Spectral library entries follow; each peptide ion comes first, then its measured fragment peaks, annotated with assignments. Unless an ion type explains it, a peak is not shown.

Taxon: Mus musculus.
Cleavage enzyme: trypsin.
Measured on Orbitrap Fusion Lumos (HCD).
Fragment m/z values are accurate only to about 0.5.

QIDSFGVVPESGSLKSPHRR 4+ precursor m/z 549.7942
175.13 3 y_1
214.25 3 a_2
225.06 4 b_2-NH3
451.02 51 y_12+++
484.08 9 y_13+++
519.45 4 y_9++
562.99 17 y_10++
608.87 8 b_12++
627.51 7 y_11++
648.20 6 b_6
676.11 100 y_12++
725.71 8 y_13++
729.41 7 b_7-H2O
747.39 4 b_7
Conf.: 99%